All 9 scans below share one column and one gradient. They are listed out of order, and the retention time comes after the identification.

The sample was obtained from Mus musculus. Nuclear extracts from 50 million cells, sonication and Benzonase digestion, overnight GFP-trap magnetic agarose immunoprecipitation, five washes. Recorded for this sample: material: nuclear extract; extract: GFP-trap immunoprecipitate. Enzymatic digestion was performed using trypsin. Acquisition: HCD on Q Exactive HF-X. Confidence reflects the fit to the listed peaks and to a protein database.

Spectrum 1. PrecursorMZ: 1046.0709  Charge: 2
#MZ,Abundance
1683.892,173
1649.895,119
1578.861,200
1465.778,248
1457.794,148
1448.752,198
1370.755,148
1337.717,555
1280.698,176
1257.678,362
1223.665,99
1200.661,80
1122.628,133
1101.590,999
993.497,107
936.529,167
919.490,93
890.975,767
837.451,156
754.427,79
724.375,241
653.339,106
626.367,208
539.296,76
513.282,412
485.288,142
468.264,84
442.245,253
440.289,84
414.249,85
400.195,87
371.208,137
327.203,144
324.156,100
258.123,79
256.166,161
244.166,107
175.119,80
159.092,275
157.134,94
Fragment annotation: y2 +PK 244.166 | y5 +GTH 539.296 | y6 +N 653.339 | y7 +A 724.375 | y8 +I 837.451 | y9 +V 936.529 | y11 +SV 1122.628 | y12 +T 1223.665 | y13 +G 1280.698 | y14 +G 1337.717 | y15 +Q 1465.778 | y16 +L 1578.861 | y17 +A 1649.895 | b3 +AAL 256.166 | b4 +W 442.245 | b5 +A 513.282 | b6 +L 626.367 | b7 +Q 754.427 | y15-NH3 1448.752 | a4 414.249 | a5 485.288 | int WA 258.123 | int ALW 371.208 | Imm-W 159.092
Top hit: AALWALQGGTSVVIANGTHPK - secure, 99%
Eluted at 63.0 min

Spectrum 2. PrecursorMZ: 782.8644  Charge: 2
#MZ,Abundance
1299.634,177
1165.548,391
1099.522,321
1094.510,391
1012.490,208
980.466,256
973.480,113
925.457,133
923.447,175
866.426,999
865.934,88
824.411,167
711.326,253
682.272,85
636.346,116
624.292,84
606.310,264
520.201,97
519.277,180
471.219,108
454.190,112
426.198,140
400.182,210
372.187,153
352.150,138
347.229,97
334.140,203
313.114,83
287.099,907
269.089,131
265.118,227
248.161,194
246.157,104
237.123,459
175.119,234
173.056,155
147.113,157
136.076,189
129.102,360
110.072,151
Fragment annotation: y1 +K 147.113 | y2 +T 248.161 | y3 +V 347.229 | y5 +GD 519.277 | y6 +S 606.310 | y8 +PY 866.426 | y9 +N 980.466 | y10 +N 1094.510 | y11 +A 1165.548 | b2 +DG 173.056 | b3 +N 287.099 | b4 +L 400.182 | b5 +A 471.219 | y1-H2O 129.102 | b3-H2O 269.089 | b5-NH3 454.190 | a4 372.187 | int PYSGD 520.201 | Imm-Y 136.076
Top hit: DGNLANNPYSGDVTK - secure, 99%
Eluted at 44.2 min

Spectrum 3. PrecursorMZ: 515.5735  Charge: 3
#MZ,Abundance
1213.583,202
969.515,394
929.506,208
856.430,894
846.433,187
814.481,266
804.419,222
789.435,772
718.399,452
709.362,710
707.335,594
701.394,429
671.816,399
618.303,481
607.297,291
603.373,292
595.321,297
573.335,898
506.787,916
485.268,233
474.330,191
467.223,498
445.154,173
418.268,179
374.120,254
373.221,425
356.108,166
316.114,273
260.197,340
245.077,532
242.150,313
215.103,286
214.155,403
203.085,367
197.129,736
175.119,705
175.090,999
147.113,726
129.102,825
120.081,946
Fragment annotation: y1 +R 175.119 | y3 +YE 467.223 | y4 +K 595.321 | y5 +N 709.362 | y6 +F 856.430 | y7 +L 969.515 | y9 +DE 1213.583 | y9(2+) 607.297 | y10(2+) +E 671.816 | y11(2+) +A 707.335 | b2 +MA 203.085 | a2 175.090 | int ED 245.077 | int AED 316.114 | int EDE-H2O 356.108 | int EDE 374.120 | int AEDE 445.154 | Imm-F 120.081
Top hit: MAEDELFNKYER - secure, 99%
Probable second peptide in the scan: QLADETLLK, 2+, precursor 515.79. Ions: y1 147.113 | b2 242.150 | y2 260.197 | y4 474.330 | y5 603.373 | y6 718.399 | y7 789.435
Eluted at 46.8 min

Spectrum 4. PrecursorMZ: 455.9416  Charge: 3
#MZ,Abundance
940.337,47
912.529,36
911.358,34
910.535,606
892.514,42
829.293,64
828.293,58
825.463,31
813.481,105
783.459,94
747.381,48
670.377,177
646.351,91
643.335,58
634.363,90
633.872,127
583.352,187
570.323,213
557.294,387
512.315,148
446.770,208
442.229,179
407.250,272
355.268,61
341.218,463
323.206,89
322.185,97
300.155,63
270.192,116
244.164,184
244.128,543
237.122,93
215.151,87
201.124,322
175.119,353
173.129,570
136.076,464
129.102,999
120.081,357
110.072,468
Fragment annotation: y2 +PK 244.164 | y3 +P 341.218 | y7 813.481 | y7(2+) 407.250 | y8 +P 910.535 | y9(2+) +L 512.315 | y11(2+) +AA 583.352 | y12(2+) +T 633.872 | b2 +VT 201.124 | y1-H2O 129.102 | y3-H2O 323.206 | y8-H2O 892.514 | y8-H2O(2+) 446.770 | a2 173.129 | int TAA 244.128 | int PSEK 442.229 | int PSEKK 570.323
Top hit: VTAALPSEKKPPK - secure, 99%
Eluted at 23.7 min

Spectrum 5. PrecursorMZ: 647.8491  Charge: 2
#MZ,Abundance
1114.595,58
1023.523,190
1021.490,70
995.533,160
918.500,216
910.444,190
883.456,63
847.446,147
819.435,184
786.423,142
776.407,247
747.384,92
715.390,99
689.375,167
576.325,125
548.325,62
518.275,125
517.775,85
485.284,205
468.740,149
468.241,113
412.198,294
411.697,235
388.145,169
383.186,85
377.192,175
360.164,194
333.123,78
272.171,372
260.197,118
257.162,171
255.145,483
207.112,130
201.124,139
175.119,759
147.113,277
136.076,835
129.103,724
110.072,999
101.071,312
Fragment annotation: y1 +R 175.119 | y2 +P 272.171 | y4 +YI 548.325 | y7 +GDV 819.435 | y8 +V 918.500 | b3 +YGR 377.192 | b7 747.384 | b8 +Y 910.444 | b9 +I 1023.523 | y2-NH3 255.145 | y10-NH3 1114.595 | b3-NH3 360.164 | a9 995.533 | Imm-Y 136.076
Top hit: YGRVGDVYIPR - secure, 99%
Eluted at 41.8 min

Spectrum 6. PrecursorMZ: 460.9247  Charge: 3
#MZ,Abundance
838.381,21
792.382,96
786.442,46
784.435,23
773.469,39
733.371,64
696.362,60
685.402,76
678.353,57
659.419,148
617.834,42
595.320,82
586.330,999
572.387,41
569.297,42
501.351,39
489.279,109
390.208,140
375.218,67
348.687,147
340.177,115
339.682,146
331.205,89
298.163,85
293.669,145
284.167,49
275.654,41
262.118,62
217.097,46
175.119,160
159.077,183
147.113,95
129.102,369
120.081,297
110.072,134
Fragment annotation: y1 +R 175.119 | y3 +QS 390.208 | y4 +V 489.279 | y5 +P 586.330 | y5(2+) 293.669 | y6 +V 685.402 | y7 +T 786.442 | b5 595.320 | b5(2+) 298.163 | b6 +T 696.362 | b6(2+) 348.687 | y5-NH3 569.297 | y11-H2O(2+) 617.834 | b6-H2O 678.353 | b6-H2O(2+) 339.682 | b6-NH3(2+) 340.177 | Imm-H 110.072
Top hit: KLESHTVPVQSR - secure, 99%
Eluted at 21.8 min

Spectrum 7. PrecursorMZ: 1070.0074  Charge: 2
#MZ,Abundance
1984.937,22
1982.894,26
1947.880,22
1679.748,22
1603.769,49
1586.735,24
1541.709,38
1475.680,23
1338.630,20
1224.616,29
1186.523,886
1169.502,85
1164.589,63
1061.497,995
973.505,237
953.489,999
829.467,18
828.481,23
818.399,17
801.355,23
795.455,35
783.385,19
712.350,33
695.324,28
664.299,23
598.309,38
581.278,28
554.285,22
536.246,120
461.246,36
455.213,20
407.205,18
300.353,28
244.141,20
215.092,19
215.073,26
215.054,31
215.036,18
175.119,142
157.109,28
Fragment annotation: y1 +R 175.119 | y4 +GQT 461.246 | y5 +H 598.309 | y6 +N 712.350 | y7 +A 783.385 | y9 +GL 953.489 | y12 +GVD 1224.616 | y15 +QHN 1603.769 | y18 +SYE 1982.894 | b2 +RS 244.141 | b3 +Y 407.205 | b4 +E 536.246 | b5 +Q 664.299 | b6 +H 801.355 | b10 1186.523 | b14 1541.709 | y1-H2O 157.109 | y5-NH3 581.278 | y6-NH3 695.324 | y15-NH3 1586.735 | b10-NH3 1169.502 | b18-NH3 1947.880 | parent-NH3(2+) 1061.497
Top hit: RSYEQHNGVDGLANHGQTR - secure, 99%
Eluted at 22.4 min

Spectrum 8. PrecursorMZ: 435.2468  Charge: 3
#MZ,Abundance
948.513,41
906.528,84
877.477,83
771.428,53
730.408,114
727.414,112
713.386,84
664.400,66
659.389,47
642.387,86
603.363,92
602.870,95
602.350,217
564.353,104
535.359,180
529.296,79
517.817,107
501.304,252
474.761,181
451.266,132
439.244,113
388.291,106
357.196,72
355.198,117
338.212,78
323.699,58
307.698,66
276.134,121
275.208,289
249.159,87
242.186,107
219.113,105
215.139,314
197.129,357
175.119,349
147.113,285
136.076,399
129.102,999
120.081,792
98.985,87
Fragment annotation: y1 +K 147.113 | y2 +K 275.208 | y4 +PE 501.304 | y5 +T 602.350 | y6 +Q 730.408 | y7 +F 877.477 | y7(2+) 439.244 | y8 +A 948.513 | y8(2+) 474.761 | y1-H2O 129.102 | y6-NH3 713.386 | y6-NH3(2+) 357.196 | a2 215.139 | int AF 219.113 | int FQ 276.134 | int PEK 355.198 | Imm-F 120.081
Top hit: ELLAFQTPEKK - secure, 99%
Eluted at 43.0 min

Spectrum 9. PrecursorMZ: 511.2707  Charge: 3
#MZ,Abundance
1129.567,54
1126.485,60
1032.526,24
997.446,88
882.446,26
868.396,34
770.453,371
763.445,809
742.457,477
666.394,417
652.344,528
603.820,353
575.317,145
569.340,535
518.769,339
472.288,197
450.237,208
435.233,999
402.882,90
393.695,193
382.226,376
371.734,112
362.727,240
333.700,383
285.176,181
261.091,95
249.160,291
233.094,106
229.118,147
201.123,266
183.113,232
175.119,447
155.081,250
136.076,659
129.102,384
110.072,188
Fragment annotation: y1 +R 175.119 | y7(2+) 393.695 | y8(2+) +L 450.237 | y9(2+) +H 518.769 | y11(2+) +GL 603.820 | y11(3+) 402.882 | y12(2+) +P 652.344 | y12(3+) 435.233 | b2 +LD 229.118 | y8-NH3 882.446 | a2 201.123 | Imm-H 110.072
Top hit: LDPGLHLGPGERDR - secure, 99%
Eluted at 36.2 min